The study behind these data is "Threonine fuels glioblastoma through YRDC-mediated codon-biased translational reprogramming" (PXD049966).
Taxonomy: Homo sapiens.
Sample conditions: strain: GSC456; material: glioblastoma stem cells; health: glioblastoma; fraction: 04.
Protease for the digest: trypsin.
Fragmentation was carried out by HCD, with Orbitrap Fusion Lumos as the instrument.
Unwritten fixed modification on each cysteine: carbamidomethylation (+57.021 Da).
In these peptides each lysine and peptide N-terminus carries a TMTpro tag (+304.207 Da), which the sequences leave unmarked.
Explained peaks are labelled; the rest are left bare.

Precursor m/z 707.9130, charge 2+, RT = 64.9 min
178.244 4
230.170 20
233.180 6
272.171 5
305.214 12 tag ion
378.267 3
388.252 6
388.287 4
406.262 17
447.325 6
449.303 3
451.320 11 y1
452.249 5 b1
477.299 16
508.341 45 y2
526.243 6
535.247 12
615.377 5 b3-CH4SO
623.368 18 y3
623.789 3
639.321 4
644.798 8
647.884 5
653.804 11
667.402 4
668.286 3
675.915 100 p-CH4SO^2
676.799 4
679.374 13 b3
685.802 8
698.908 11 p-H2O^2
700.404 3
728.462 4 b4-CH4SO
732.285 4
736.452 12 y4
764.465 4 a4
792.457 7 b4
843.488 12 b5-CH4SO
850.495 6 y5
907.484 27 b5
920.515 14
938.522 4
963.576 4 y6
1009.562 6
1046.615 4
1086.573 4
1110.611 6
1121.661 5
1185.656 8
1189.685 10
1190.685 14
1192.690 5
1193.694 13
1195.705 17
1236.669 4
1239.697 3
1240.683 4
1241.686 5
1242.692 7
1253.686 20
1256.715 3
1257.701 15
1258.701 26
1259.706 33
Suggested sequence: M(ox)INIDGK - 99%
Modifications: oxidation on M1; Formula: C49[13C]14H109N11[15N]4O18S; Monoisotopic mass: 1413.8147 Da; Precursor error: -2.3 ppm; Explained intensity: 43%; Backbone bonds with an ion: 6 of 6; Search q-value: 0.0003; Protein: VPS35 endosomal protein-sorting factor-like (VPS35L, Q7Z3J2); Species: Homo sapiens; Measured neutral mass: 1413.811 Da; Order not shown by the fragments: none